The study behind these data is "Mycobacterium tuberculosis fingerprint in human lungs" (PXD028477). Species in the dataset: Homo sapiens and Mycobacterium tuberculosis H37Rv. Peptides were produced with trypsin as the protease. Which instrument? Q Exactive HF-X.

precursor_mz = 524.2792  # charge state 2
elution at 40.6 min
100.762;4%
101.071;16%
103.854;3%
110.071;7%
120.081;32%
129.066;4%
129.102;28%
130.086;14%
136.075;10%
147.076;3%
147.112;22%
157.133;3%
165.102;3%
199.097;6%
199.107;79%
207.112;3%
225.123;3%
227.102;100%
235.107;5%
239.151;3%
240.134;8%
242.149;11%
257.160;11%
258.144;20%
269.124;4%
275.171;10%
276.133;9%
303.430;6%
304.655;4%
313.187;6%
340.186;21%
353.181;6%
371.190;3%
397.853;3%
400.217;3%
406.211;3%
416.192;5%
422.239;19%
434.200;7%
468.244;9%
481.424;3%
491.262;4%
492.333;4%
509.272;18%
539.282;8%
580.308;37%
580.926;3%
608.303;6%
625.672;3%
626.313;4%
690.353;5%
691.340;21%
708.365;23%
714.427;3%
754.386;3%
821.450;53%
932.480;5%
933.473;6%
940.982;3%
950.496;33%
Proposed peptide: PELQASFQK
Confidence in the match: very high
Mods: none
Chemical formula: C47H74N12O15
Theoretical neutral mass: 1046.5397 Da
Error: +4.0 ppm
Bond coverage: 8 of 8
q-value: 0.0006
Protein's organism: Bos taurus
Precursor neutral mass: 1046.544 Da
Order taken from the database: none
Ions assigned:
ion	m/z
immonium Q	101.071
immonium F	120.081
y1-H2O	129.102
y1-NH3	130.086
y1	147.112
a2	199.107
int(SF-CO)	207.112
b2	227.102
int(SF)	235.107
int(LQ)	242.149
y2-H2O	257.160
y2-NH3	258.144
y2	275.171
int(FQ)	276.133
int(LQA)	313.187
b3	340.186
int(ELQ-H2O)	353.181
int(ELQ)	371.190
int(LQAS)	400.217
y3	422.239
int(QASF)	434.200
b4	468.244
y4-H2O	491.262
y4	509.272
b5	539.282
y5	580.308
b6-H2O	608.303
b6	626.313
y6-H2O	690.353
y6-NH3	691.340
y6	708.365
y7	821.450
y8-H2O	932.480
y8-NH3	933.473
y8	950.496